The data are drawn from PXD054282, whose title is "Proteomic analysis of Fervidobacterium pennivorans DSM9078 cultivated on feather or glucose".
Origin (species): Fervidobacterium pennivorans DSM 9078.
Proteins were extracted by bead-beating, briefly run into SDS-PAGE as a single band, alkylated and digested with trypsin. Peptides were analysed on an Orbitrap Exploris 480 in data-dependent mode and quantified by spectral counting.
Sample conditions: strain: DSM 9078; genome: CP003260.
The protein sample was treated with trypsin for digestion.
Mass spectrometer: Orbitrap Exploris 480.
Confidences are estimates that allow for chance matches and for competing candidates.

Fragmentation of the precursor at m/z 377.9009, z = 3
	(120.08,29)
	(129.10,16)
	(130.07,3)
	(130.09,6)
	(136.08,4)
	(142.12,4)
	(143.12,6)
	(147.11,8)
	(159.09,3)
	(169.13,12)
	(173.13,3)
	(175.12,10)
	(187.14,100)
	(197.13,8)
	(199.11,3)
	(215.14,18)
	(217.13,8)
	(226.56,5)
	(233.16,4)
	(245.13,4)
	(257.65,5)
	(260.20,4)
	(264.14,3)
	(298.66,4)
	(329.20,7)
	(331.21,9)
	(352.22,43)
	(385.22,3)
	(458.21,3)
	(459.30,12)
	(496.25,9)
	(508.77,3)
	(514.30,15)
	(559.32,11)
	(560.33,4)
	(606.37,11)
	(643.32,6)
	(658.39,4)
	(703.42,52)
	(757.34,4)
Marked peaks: y1 +R at 175.12, y3 +GV at 331.21, y4 +K at 459.30, y5 +F at 606.37, y6 +P at 703.42, y6++ at 352.22, b2 +TL at 215.14, b2-H2O at 197.13, a2 at 187.14, int(PF-CO) at 217.13, int(PF) at 245.13, Imm-F at 120.08
Rank 1: TLTIPFKGVR
Chance of being right: 99%
Mods: none
Chemical formula: C53H90N14O13
Share of listed intensity explained: 65%
Bonds covered: 6 of 9
Protein match: Carbohydrate ABC transporter membrane protein 2, CUT1 family (Ferpe_0195, H9UA03)
Neutral mass: 1130.681 Da